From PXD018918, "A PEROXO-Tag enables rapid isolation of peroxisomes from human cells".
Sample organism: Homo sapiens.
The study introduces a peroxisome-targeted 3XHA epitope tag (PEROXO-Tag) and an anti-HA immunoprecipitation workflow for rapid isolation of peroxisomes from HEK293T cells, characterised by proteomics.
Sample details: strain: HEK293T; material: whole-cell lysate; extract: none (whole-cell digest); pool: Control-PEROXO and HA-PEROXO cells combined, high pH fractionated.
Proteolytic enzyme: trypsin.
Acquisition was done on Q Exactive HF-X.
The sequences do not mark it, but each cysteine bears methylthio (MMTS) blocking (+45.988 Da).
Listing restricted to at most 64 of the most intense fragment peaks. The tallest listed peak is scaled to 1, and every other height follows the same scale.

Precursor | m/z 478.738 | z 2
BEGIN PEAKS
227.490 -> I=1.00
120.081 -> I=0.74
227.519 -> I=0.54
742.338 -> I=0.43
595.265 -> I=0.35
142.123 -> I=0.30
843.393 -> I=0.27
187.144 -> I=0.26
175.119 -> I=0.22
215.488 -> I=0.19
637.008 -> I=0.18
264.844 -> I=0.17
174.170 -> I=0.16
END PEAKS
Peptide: ITFCTGIR
ID confidence: near certain
Elemental formula: C41H69N11O11S2
Calculated mass: 955.4619 Da
Intensity explained: 47%
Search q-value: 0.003
Species: Homo sapiens
Measured neutral mass: 955.461 Da
Stretches of unproven order: C4-I7
Peak annotations:
imm(F): 120.081
y1: 175.119
a2: 187.144
y5: 595.265
y6: 742.338
y7: 843.393